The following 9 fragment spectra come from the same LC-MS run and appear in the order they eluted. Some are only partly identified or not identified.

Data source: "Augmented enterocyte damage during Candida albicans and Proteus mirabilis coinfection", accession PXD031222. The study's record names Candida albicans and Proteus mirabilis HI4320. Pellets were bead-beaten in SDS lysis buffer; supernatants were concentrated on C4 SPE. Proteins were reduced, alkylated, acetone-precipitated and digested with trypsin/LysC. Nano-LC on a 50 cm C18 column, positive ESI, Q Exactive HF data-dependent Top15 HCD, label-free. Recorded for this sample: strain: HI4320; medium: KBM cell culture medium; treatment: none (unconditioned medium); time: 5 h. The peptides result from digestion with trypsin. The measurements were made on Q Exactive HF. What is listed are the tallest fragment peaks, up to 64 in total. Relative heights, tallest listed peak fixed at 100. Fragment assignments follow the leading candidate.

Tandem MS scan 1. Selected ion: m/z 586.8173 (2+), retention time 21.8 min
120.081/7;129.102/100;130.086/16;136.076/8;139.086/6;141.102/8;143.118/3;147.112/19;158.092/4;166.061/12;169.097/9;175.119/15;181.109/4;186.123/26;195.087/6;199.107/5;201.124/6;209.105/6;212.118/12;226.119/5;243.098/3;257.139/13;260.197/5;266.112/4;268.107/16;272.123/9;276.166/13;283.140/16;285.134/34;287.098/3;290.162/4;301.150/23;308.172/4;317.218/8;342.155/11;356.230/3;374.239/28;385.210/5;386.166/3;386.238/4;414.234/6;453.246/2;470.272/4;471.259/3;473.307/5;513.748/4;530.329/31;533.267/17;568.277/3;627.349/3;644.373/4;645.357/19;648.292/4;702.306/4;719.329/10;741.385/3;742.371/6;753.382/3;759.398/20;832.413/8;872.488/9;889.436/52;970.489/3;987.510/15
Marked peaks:
- y1-H2O, 129.102
- y1-NH3, 130.086
- y1, 147.112
- b2-NH3, 169.097
- b2, 186.123
- y2, 260.197
- N(deam)GV internal, 272.123
- b3-H2O, 283.140
- NN(deam)G internal, 287.098
- b3, 301.150
- y3, 317.218
- b7-NH3^2, 342.155
- y4-H2O, 356.230
- y4, 374.239
- NN(deam)GV internal, 386.166
- a4, 386.238
- b4, 414.234
- KDLN internal, 471.259
- y5, 473.307
- y6, 530.329
- y7, 645.357
- y8-NH3, 742.371
- y8, 759.398
- y9, 872.488
- y10-NH3, 970.489
- y10, 987.510
Matches: {"GKDLNN(deam)GVGGLK": "medium, 80%", "GKDLN(deam)NGVGGLK": "very low, 15%"}
The site of the modification is ambiguous.

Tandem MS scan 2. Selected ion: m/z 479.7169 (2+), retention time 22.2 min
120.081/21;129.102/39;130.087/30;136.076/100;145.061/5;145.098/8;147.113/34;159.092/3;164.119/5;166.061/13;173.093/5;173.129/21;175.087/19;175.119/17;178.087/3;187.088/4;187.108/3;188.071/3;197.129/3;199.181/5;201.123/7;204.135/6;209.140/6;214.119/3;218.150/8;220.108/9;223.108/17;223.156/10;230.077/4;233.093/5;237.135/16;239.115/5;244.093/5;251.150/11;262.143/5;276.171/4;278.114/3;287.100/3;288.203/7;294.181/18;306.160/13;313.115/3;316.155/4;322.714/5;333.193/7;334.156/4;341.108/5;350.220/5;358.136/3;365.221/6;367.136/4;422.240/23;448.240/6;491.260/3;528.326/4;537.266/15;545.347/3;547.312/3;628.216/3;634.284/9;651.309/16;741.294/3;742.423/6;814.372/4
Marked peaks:
- F immonium, 120.081
- y1-H2O, 129.102
- y1-NH3, 130.087
- Y immonium, 136.076
- b2, 145.061
- y1, 147.113
- NN(deam) internal, 230.077
- N(deam)GA internal, 244.093
- y2-H2O, 276.171
- YN internal, 278.114
- NN(deam)G internal, 287.100
- y2, 294.181
- NN(deam)GA internal, 358.136
- y3, 365.221
- y4, 422.240
- y5, 537.266
- y6-NH3, 634.284
- y6, 651.309
- y7, 814.372
Matches: {"GSYNN(deam)GAFK": "high, 99%"}
Modified residues: deamidation on N5
Chemical formula: C42H59N11O15
Bonds covered: 7 of 8
Species: Proteus mirabilis

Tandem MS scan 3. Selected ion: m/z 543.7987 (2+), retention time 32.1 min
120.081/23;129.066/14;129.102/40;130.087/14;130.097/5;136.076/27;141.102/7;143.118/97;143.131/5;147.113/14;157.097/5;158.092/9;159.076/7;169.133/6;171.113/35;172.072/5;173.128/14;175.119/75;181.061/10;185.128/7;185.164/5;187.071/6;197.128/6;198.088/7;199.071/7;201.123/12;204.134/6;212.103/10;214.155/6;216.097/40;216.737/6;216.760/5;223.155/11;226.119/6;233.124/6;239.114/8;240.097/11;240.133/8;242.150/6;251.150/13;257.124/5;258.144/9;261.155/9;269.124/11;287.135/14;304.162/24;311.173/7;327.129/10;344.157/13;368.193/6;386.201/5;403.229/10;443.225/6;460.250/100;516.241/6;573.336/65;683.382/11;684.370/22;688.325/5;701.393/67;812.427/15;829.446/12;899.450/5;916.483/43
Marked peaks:
- GV-CO internal, 129.102
- a2, 143.118
- GV internal, 157.097
- y1-NH3, 158.092
- b2, 171.113
- LS-CO internal, 173.128
- y1, 175.119
- SQ-H2O internal, 198.088
- LS internal, 201.123
- QI-CO internal, 214.155
- SQ internal, 216.097
- b3-H2O, 240.133
- QI internal, 242.150
- QQ internal, 257.124
- b3, 258.144
- y2-NH3, 287.135
- y2, 304.162
- SQQ internal, 344.157
- b4-H2O, 368.193
- b4, 386.201
- y3, 403.229
- y4-NH3, 443.225
- y4, 460.250
- y5, 573.336
- y6-H2O, 683.382
- b7, 684.370
- y6, 701.393
- y7-NH3, 812.427
- y7, 829.446
- y8-NH3, 899.450
- y8, 916.483
Matches: {"GLSQQIGVER": "high, 99%"}
Modified residues: none
Chemical formula: C45H79N15O16
Bonds covered: 8 of 9
Species: Proteus mirabilis
Termini: one end was not made by the enzyme

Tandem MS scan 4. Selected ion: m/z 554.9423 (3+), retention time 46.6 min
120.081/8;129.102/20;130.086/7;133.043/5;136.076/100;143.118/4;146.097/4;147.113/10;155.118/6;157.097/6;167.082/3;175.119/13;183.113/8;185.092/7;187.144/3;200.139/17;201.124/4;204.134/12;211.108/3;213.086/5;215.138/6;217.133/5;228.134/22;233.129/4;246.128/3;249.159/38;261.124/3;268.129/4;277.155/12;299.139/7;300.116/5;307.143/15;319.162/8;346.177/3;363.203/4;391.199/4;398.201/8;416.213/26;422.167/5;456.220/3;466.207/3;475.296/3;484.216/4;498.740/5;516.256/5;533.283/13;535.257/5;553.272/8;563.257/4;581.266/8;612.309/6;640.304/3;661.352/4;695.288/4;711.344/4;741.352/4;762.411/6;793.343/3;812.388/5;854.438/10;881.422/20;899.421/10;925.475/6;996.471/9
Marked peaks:
- y1-H2O, 129.102
- y1-NH3, 130.086
- Y immonium, 136.076
- y1, 147.113
- PS-CO internal, 157.097
- PS-H2O internal, 167.082
- PS internal, 185.092
- a3, 200.139
- y2, 204.134
- PN(deam) internal, 213.086
- b3, 228.134
- YP-CO internal, 233.129
- IY-CO internal, 249.159
- YP internal, 261.124
- IY internal, 277.155
- y3, 319.162
- a4, 363.203
- b4, 391.199
- y4-H2O, 398.201
- y4, 416.213
- y10^2, 498.740
- y5, 553.272
- PSTASH internal, 581.266
- y6, 640.304
- y7, 711.344
- y8, 812.388
- y9, 899.421
- y10, 996.471
Matches: {"GGIYIYPSTASHPN(deam)GK": "high, 99%"}
Modified residues: deamidation on N14
Chemical formula: C75H111N19O24
Bonds covered: 12 of 15
Species: Proteus mirabilis

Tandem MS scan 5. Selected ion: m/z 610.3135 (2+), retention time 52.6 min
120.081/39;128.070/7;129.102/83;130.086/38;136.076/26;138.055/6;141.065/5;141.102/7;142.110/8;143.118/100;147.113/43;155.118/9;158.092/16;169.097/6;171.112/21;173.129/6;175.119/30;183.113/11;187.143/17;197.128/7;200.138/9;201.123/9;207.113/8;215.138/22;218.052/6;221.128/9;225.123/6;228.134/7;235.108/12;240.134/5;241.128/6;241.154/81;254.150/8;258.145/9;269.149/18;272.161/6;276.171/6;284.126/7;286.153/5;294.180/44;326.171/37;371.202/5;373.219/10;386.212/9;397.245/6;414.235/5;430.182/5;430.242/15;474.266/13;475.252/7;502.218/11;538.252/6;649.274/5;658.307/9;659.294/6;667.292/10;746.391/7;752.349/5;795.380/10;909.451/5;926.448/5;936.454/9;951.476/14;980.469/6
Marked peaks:
- F immonium, 120.081
- a1, 128.070
- y1-H2O, 129.102
- y1-NH3, 130.086
- y1, 147.113
- a2, 241.154
- b2, 269.149
- y2-H2O, 276.171
- y2, 294.180
- b3, 326.171
- GVKE internal, 414.235
- y4, 538.252
- y5, 667.292
- y6, 795.380
- b8, 926.448
- y8, 951.476
Matches: {"(+26)-ELGVKEEDFK": "fairly high, 85%"}
Modified residues: an acetaldehyde adduct on the N-terminus
Bonds covered: 7 of 9
Species: Proteus mirabilis

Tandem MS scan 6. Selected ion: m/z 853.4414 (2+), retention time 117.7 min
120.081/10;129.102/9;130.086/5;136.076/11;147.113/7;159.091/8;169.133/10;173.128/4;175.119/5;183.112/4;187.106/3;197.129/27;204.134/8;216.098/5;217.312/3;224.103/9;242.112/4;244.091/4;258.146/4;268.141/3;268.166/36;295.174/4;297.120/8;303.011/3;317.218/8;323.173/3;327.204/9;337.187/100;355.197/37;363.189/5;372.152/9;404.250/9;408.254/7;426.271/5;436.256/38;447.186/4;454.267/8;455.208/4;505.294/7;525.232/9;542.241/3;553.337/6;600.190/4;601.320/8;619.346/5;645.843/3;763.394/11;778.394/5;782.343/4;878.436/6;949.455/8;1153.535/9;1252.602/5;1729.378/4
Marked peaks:
- F immonium, 120.081
- y1-H2O, 129.102
- y1-NH3, 130.086
- y1, 147.113
- a2, 169.133
- y2-NH3, 187.106
- b2, 197.129
- y2, 204.134
- NT internal, 216.098
- ADG internal, 244.091
- ASV internal, 258.146
- b3, 268.166
- y3, 317.218
- a4, 327.204
- b4-H2O, 337.187
- b4, 355.197
- y4, 404.250
- a5, 426.271
- b5-H2O, 436.256
- b5, 454.267
- y5, 505.294
- b6, 553.337
- y6-H2O, 601.320
- y6, 619.346
- y8, 763.394
- y10, 949.455
- y12, 1153.535
- y13, 1252.602
Matches: {"(+26)-LGASVVGFADGSNTSLGK": "fairly high, 90%"}
Modified residues: an acetaldehyde adduct on the N-terminus
Bonds covered: 13 of 17
Species: Proteus mirabilis

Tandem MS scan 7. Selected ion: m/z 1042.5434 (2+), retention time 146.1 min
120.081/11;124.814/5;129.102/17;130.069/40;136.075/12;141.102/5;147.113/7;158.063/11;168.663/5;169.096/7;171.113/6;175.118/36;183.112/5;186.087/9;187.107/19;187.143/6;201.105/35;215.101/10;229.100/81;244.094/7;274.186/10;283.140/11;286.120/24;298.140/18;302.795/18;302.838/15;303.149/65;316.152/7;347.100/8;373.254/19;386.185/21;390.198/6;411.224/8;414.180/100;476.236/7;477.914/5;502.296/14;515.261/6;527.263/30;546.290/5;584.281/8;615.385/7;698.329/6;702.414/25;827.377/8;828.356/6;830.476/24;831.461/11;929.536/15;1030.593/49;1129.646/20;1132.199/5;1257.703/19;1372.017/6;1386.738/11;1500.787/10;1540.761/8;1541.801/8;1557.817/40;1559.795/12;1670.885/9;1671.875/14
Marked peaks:
- a1, 130.069
- b1, 158.063
- LG internal, 171.113
- y1, 175.118
- GQ internal, 186.087
- a2, 201.105
- b2, 229.100
- NE internal, 244.094
- y2, 274.186
- b3, 286.120
- y3, 373.254
- a4, 386.185
- b4, 414.180
- y4, 502.296
- b5, 527.263
- b6, 584.281
- y5, 615.385
- b7, 698.329
- y6, 702.414
- b8, 827.377
- y7, 830.476
- y8, 929.536
- y9, 1030.593
- y10, 1129.646
- y11, 1257.703
- y12, 1386.738
- y13, 1500.787
- y14, 1557.817
- y15, 1670.885
- y15 isotope, 1671.875
Matches: {"(+26)-MAGQLGNEQVTVQSLEVVR": "fairly high, 90%"}
Modified residues: an acetaldehyde adduct on the N-terminus
Bonds covered: 18 of 18
Species: Proteus mirabilis

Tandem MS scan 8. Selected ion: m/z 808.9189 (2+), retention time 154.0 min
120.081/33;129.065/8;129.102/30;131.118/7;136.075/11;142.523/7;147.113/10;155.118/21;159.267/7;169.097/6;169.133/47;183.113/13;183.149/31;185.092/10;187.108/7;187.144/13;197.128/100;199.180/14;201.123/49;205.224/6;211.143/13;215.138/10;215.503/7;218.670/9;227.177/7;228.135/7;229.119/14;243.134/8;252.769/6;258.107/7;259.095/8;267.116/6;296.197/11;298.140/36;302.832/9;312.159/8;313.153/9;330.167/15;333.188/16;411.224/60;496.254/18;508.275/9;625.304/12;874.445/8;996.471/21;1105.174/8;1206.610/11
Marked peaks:
- y1-H2O, 129.102
- Y immonium, 136.075
- y1, 147.113
- a2, 169.133
- PL-CO internal, 183.149
- b2, 197.128
- PL internal, 211.143
- IE-CO internal, 215.138
- LGG internal, 228.135
- IE internal, 243.134
- b3, 296.197
- y2, 333.188
- b4, 411.224
- y3, 496.254
- b5, 508.275
- y4, 625.304
- y9, 996.471
- y11, 1206.610
Matches: {"(+26)-LGVDPLGGSGIEYWK": "fairly high, 90%"}
Modified residues: an acetaldehyde adduct on the N-terminus
Bonds covered: 9 of 14
Species: Proteus mirabilis

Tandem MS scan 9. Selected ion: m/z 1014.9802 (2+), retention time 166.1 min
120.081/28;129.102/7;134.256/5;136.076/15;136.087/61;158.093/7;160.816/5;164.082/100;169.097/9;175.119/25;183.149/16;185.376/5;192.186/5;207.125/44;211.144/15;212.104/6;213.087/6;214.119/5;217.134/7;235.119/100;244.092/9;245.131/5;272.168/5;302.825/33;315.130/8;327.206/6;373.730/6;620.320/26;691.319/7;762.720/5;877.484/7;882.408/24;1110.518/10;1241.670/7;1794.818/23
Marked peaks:
- F immonium, 120.081
- a1, 136.087
- y1-NH3, 158.093
- b1, 164.082
- AP internal, 169.097
- y1, 175.119
- PI-CO internal, 183.149
- a2, 207.125
- PI internal, 211.144
- IM-CO internal, 217.134
- b2, 235.119
- IM internal, 245.131
- y5, 620.320
- b6, 691.319
- y7, 882.408
- y9, 1110.518
- y15, 1794.818
Matches: {"(+26)-HAPIMDEVLDFDTVMNR": "very low, 35%"}